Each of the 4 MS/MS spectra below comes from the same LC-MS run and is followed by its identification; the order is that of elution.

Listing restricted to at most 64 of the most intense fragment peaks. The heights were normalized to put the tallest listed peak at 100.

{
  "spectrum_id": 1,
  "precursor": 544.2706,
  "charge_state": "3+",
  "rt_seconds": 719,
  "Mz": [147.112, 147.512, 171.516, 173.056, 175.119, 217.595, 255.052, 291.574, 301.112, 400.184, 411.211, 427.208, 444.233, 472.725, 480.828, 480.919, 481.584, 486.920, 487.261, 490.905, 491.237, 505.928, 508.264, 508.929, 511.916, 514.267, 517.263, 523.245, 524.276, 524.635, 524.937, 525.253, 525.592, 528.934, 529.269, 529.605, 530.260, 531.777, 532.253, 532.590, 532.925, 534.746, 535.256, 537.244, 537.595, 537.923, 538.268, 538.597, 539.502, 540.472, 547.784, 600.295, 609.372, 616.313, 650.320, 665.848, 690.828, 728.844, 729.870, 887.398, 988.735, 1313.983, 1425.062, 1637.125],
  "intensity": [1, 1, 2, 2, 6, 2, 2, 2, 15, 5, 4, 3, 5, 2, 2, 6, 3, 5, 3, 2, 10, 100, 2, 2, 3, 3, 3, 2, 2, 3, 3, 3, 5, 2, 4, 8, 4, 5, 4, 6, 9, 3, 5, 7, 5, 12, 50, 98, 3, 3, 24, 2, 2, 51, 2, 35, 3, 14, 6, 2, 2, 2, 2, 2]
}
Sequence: DGQVHLQQRPC(cam)HR
Confidence: 99%
Modified residues: carbamidomethylation on C11
Calculated mass: 1629.7906 Da
Backbone bonds with an ion: 9 of 12
Stretches of unproven order: Q8-R9, P10-H12
Ions assigned: b2 (173.06), y1 (175.12), b3 (301.11), b4 (400.18), y6²⁺ (427.21), y10³⁺ (444.23), y11³⁺ (486.92), y7²⁺ (491.24), y12³⁺ (505.93), b9²⁺ (531.78), b5 (537.24), precursor-H2O³⁺ (538.27), precursor-NH3³⁺ (538.60), y8²⁺ (547.78), y9²⁺ (616.31), b6 (650.32), y10²⁺ (665.85), b12²⁺ (728.84), y11²⁺ (729.87)

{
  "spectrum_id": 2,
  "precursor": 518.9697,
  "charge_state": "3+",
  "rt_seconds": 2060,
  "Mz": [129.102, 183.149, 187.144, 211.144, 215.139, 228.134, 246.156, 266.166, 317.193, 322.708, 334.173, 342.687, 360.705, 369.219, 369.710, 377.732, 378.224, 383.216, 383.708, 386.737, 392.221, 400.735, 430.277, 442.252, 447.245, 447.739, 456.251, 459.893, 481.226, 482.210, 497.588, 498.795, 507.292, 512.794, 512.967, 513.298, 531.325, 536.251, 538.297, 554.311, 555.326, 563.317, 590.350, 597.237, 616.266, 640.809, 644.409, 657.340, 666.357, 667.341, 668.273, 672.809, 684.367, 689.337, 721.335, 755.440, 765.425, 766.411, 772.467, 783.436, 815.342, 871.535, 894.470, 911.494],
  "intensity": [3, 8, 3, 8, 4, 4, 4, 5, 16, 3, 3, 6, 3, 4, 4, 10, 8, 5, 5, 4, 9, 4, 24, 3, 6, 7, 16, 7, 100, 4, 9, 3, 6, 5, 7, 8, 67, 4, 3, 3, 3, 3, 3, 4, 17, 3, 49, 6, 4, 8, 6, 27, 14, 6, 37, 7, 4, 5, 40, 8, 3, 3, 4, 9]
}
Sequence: QKGLQEVQITLAAR
Confidence: 99%
Modified residues: none
Calculated mass: 1553.8889 Da
Backbone bonds with an ion: 8 of 13
Stretches of unproven order: Q1-Q5, A13-R14
Ions assigned: IT-CO internal (187.14), IT internal (215.14), VQ internal (228.13), y2 (246.16), y5²⁺ (266.17), y3 (317.19), y6²⁺ (322.71), b6-NH3²⁺ (334.17), b6²⁺ (342.69), y7-H2O²⁺ (377.73), y7-NH3²⁺ (378.22), b7-H2O²⁺ (383.22), b7-NH3²⁺ (383.71), y7²⁺ (386.74), b7²⁺ (392.22), y4 (430.28), b8-H2O²⁺ (447.25), b8-NH3²⁺ (447.74), b8²⁺ (456.25), b9²⁺ (512.79), precursor-H2O³⁺ (512.97), precursor-NH3³⁺ (513.30), y5 (531.33), b5-NH3 (538.30), b10-H2O²⁺ (554.31), b5 (555.33), b10²⁺ (563.32), y6 (644.41), b6-H2O (666.36), b6-NH3 (667.34), b6 (684.37), y7-NH3 (755.44), b7-H2O (765.43), b7-NH3 (766.41), y7 (772.47), b7 (783.44), y8 (871.54), b8-NH3 (894.47), b8 (911.49)

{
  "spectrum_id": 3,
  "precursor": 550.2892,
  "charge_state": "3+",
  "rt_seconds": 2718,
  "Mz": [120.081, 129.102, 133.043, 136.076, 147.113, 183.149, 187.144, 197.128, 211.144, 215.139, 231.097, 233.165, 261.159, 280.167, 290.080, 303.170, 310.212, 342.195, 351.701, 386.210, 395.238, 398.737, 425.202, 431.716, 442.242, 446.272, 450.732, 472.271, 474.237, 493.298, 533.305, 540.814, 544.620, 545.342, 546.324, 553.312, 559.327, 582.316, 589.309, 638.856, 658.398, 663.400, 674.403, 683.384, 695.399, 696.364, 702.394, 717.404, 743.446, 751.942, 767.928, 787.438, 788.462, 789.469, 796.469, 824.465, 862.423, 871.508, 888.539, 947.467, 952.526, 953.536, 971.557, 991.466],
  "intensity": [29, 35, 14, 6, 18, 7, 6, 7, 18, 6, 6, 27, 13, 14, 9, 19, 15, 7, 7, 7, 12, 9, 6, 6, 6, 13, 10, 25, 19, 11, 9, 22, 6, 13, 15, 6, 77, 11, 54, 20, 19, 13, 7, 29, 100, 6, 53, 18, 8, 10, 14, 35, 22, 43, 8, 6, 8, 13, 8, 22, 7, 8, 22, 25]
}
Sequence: RVEGFLC(cam)EVPAMIK
Confidence: 99%
Modified residues: carbamidomethylation on C7
Calculated mass: 1647.8477 Da
Backbone bonds with an ion: 7 of 13
Stretches of unproven order: R1-G4, P10-I13
Ions assigned: b2-NH3²⁺ (120.08), y1-H2O (129.10), imm C(cam) (133.04), y1 (147.11), y5²⁺ (280.17), b6²⁺ (351.70), b7²⁺ (431.72), b4 (442.24), y8²⁺ (474.24), y5 (559.33), b5 (589.31), y6 (658.40), a6 (674.40), b6 (702.39), y7 (787.44), b7 (862.42), y8 (947.47), b8 (991.47)

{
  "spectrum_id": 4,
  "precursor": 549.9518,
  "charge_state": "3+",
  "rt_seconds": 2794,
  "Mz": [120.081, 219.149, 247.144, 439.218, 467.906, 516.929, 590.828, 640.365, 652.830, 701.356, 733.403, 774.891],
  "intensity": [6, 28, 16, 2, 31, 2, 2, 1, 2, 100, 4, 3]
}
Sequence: VFPGFSIKAFDYEK
Confidence: 90%
Modified residues: none
Calculated mass: 1646.8344 Da
Backbone bonds with an ion: 4 of 13
Stretches of unproven order: G4-D11, Y12-K14
Ions assigned: imm F (120.08), a2 (219.15), b2 (247.14), y3 (439.22), y12³⁺ (467.91), y13³⁺ (516.93), y11²⁺ (652.83), y12²⁺ (701.36), y13²⁺ (774.89)

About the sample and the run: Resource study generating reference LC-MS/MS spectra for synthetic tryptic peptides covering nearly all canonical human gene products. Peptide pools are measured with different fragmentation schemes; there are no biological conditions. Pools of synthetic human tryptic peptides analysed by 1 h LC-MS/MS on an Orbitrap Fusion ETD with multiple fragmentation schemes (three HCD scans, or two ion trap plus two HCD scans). Experimental condition: run type: standard. The technique used to fragment the peptides was HCD. These are synthetic peptides, not a digest.